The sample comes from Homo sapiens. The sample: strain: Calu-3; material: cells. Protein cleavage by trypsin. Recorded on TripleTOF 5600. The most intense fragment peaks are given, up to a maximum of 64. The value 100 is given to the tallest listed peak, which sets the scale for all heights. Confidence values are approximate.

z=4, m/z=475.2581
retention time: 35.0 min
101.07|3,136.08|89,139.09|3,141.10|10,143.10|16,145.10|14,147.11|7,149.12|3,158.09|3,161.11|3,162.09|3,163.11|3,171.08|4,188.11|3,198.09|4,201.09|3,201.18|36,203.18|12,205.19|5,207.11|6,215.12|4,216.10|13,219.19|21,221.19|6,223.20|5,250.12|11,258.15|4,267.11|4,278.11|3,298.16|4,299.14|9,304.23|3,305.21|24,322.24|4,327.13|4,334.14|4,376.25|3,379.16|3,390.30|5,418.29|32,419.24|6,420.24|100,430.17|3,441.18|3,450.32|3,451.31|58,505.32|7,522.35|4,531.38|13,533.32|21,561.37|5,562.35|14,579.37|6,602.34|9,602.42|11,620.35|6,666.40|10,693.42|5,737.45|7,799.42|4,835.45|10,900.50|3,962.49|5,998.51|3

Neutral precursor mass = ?
Taking the proton mass 1.00728 off the m/z and then multiplying by 4 gives 1897.003 Da.

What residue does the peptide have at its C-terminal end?
It is lysine (K).

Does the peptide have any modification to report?
Yep: an iTRAQ 8-plex tag on the N-terminus and an iTRAQ 8-plex tag on K11.

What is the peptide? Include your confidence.
(itraq8)-DISTNYYASQK(itraq8) 99%

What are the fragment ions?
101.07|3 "Q immonium",136.08|89 "Y immonium",139.09|3 "none",141.10|10 "none",143.10|16 "none",145.10|14 "none",147.11|7 "none",149.12|3 "none",158.09|3 "none",161.11|3 "none",162.09|3 "none",163.11|3 "none",171.08|4 "none",188.11|3 "none",198.09|4 "internal TN-18",201.09|3 "none",201.18|36 "none",203.18|12 "none",205.19|5 "none",207.11|6 "none",215.12|4 "none",216.10|13 "internal TN",219.19|21 "none",221.19|6 "none",223.20|5 "none",250.12|11 "internal NY-28",258.15|4 "none",267.11|4 "none",278.11|3 "internal NY",298.16|4 "none",299.14|9 "none",304.23|3 "none",305.21|24 "whole tag",322.24|4 "none",327.13|4 "internal YY",334.14|4 "none",376.25|3 "none",379.16|3 "internal TNY",390.30|5 "none",418.29|32 "none",419.24|6 "none",420.24|100 "b1",430.17|3 "none",441.18|3 "internal NYY",450.32|3 "none",451.31|58 "y1",505.32|7 "a2",522.35|4 "none",531.38|13 "none",533.32|21 "b2",561.37|5 "y2-18",562.35|14 "y2-17",579.37|6 "y2",602.34|9 "b3-18",602.42|11 "none",620.35|6 "b3",666.40|10 "y3",693.42|5 "none",737.45|7 "y4",799.42|4 "none",835.45|10 "b5",900.50|3 "y5",962.49|5 "none",998.51|3 "b6"